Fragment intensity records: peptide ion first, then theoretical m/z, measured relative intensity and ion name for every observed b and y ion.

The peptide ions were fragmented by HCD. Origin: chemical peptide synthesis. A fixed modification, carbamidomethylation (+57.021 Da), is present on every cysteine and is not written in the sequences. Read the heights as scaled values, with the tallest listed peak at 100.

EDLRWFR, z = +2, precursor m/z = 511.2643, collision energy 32
175.119	13	y1
245.077	2	b2
322.187	3	y2
332.688	1	y4++
389.230	100	y5++
446.743	7	y6++
508.267	12	y3
514.262	2	b4
700.341	1	b5
847.410	4	b6

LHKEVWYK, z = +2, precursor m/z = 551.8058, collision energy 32
147.113	28	y1
251.150	79	b2
310.176	21	y2
379.245	3	b3
397.221	1	b6++
426.734	2	y6++
478.753	3	b7++
495.264	100	y7++
496.255	12	y3
508.288	6	b4
595.324	10	y4
607.356	6	b5
724.366	24	y5
793.436	8	b6
852.461	75	y6
956.499	7	b7
989.520	4	y7

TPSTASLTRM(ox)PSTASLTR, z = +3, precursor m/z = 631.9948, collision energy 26
199.108	32	b2
286.140	9	b3
387.187	9	b4
531.766	9	b10++
568.298	5	y10++
618.822	23	y11++
648.367	5	y6
675.364	18	y12++
718.880	64	y13++
754.398	55	y14++
804.922	41	y15++
832.452	9	y8
848.438	100	y16++
896.965	9	y17++